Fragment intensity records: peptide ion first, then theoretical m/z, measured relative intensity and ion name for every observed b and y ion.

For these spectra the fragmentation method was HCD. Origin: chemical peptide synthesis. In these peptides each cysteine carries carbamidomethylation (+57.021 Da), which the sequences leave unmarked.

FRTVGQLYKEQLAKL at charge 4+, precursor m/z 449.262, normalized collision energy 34
132.102 211 y1
152.592 16 b2++
203.116 77 b3++
260.197 808 y2
281.161 56 b5++
304.177 601 b2
331.234 400 y3
331.531 12 y8+++
345.190 65 b6++
369.225 26 y9+++
405.224 999 b3
415.261 420 y7++
444.318 186 y4
496.792 628 y8++
504.293 644 b4
512.284 11 b13+++
553.334 211 y9++
561.314 942 b5
572.377 117 y5
611.833 34 b10++
645.874 26 y11++
689.373 730 b6
701.419 370 y6
802.457 57 b7
829.514 340 y7
965.520 47 b8
992.578 105 y8
1105.662 16 y9

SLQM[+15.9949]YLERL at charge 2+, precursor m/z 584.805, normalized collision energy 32
132.102 23 y1
201.123 325 b2
288.203 280 y2
329.182 199 b3
347.200 29 y5++
417.246 550 y3
420.718 22 y6++
484.747 122 y7++
519.258 14 b8++
530.330 549 y4
541.289 29 y8++
639.281 25 b5
693.393 999 y5
840.428 678 y6
968.487 497 y7
1081.571 6 y8

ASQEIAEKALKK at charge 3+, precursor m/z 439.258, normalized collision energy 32
147.113 861 y1
159.076 481 b2
275.208 395 y2
388.292 145 y3
394.255 397 y7++
450.797 292 y8++
459.329 451 y4
515.319 452 y9++
579.348 145 y10++
587.424 349 y5
622.864 543 y11++
716.466 304 y6
787.504 999 y7
857.436 70 b8
900.588 456 y8
1029.630 404 y9

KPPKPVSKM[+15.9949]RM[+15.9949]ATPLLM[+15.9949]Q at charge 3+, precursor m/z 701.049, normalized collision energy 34
147.076 709 y1
226.155 693 b2
294.112 999 y2
323.208 586 b3
324.216 77 b6++
407.196 160 y3
451.303 150 b4
617.333 136 y5
656.865 39 b11++
718.380 29 y6
742.907 176 b13++
791.434 27 b14++
847.976 441 b15++
904.518 306 b16++
938.496 27 y16++
978.036 26 b17++

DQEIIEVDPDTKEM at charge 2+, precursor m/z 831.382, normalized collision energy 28
150.058 37 y1
244.093 473 b2
279.101 20 y2
373.135 999 b3
407.196 108 y3
486.219 556 b4
508.244 122 y4
599.304 139 b5
623.271 17 y5
720.323 615 y6
728.346 119 b6
827.415 69 b7
835.350 279 y7
934.419 192 y8
942.441 19 b8
1063.461 384 y9
1176.545 491 y10
1289.629 140 y11
1418.672 96 y12
1512.706 22 b13